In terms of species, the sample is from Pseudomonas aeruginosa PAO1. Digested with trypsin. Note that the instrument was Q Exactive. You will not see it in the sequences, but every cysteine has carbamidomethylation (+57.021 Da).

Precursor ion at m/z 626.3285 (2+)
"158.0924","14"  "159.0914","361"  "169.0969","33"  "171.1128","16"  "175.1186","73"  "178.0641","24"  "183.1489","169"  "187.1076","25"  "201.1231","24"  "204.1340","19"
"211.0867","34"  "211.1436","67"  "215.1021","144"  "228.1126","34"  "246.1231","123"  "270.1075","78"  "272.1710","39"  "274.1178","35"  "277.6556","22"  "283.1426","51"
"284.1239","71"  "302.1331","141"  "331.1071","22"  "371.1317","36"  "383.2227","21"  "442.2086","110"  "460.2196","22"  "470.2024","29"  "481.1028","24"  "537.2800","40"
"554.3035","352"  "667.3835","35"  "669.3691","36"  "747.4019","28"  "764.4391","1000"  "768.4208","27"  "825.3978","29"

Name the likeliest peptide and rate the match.
VDSWPLPANPR
Match probability: 0.99

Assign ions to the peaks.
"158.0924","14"[y1-NH3]  "159.0914","361"[Imm-W]  "169.0969","33"[int PA]  "171.1128","16"[unassigned]  "175.1186","73"[y1]  "178.0641","24"[unassigned]  "183.1489","169"[int PL-CO]  "187.1076","25"[a2]  "201.1231","24"[unassigned]  "204.1340","19"[unassigned]
"211.0867","34"[unassigned]  "211.1436","67"[int PL]  "215.1021","144"[b2]  "228.1126","34"[unassigned]  "246.1231","123"[int SW-CO]  "270.1075","78"[unassigned]  "272.1710","39"[y2]  "274.1178","35"[int SW]  "277.6556","22"[y5 2+]  "283.1426","51"[unassigned]
"284.1239","71"[b3-H2O]  "302.1331","141"[b3]  "331.1071","22"[unassigned]  "371.1317","36"[unassigned]  "383.2227","21"[unassigned]  "442.2086","110"[unassigned]  "460.2196","22"[unassigned]  "470.2024","29"[b4-H2O]  "481.1028","24"[unassigned]  "537.2800","40"[y5-NH3]
"554.3035","352"[y5]  "667.3835","35"[y6]  "669.3691","36"[unassigned]  "747.4019","28"[unassigned]  "764.4391","1000"[y7]  "768.4208","27"[unassigned]  "825.3978","29"[unassigned]

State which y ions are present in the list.
y1, y2, y5, y6 and y7.

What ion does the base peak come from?
The peak at m/z 764.4391 comes from y7, that is, the last 7 residues (PLPANPR), charge 1+.